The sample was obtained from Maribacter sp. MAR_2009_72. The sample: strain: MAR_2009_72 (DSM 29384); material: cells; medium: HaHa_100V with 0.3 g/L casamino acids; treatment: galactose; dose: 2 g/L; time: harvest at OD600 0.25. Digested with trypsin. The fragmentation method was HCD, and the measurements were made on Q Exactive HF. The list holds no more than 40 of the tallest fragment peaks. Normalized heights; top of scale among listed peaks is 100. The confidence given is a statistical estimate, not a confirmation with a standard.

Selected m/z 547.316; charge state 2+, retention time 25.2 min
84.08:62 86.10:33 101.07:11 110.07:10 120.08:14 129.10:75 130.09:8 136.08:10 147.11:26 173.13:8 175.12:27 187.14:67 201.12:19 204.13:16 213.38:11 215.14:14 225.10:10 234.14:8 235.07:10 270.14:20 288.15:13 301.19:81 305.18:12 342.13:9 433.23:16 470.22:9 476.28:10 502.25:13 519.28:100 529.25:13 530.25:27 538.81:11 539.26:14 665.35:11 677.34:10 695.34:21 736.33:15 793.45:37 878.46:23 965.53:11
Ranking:
1) KPEDPILPGK	almost certain, 99%
Modifications: none
Intensity explained: 42%
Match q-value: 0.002
Protein match: DUF1573 domain-containing protein (SAMN05192540_0247, A0A1H4JBA1)
Location: 74-83
Residues whose order the peaks leave open: P2-D4, P5-L7
Annotated peaks: y3 at 301.19, y1-H2O at 129.10, K-NH3 immonium at 84.08, b7 at 793.45, L/I immonium at 86.10, y1 at 147.11, y2 at 204.13, parent-NH3 2+ at 538.81, PEDPIL internal at 665.35, y9 at 965.53, b4 at 470.22, PED internal at 342.13, y1-NH3 at 130.09